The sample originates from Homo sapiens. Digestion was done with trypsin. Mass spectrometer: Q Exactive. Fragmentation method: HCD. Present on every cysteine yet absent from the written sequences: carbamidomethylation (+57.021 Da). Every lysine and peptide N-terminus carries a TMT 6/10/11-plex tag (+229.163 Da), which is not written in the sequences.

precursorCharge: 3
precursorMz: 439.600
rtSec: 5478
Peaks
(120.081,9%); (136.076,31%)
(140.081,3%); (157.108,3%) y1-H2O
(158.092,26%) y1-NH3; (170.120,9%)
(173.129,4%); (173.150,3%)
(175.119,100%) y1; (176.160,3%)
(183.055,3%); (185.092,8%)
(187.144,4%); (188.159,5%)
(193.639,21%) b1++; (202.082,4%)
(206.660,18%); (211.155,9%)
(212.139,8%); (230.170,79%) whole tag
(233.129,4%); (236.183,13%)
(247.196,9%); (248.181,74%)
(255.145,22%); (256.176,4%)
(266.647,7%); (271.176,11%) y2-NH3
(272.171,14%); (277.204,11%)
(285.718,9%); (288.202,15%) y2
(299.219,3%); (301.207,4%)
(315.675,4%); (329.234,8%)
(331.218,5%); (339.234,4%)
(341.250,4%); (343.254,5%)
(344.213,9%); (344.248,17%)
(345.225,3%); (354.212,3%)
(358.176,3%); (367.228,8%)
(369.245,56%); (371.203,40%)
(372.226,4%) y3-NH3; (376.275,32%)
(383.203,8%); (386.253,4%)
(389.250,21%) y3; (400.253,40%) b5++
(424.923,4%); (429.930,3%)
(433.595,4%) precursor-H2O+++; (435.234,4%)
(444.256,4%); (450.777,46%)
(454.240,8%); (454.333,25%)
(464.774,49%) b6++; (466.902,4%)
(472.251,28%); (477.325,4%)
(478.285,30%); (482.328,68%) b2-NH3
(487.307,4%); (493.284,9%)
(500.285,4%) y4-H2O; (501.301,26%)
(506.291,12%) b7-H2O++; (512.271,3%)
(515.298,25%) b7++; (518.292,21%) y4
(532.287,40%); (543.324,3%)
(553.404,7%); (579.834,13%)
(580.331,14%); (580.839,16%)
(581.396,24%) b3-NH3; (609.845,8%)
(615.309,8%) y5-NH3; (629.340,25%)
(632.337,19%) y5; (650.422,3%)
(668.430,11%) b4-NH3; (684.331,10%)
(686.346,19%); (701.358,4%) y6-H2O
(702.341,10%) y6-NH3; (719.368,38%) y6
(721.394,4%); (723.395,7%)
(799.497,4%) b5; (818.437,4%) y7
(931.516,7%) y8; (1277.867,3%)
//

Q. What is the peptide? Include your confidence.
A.
* RLVSNETLR | firm

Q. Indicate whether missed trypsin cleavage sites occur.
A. Number missed: 1, directly after R1.

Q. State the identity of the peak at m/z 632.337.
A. The ion y5 accounts for m/z 632.337: the last 5 residues (NETLR), charge 1+.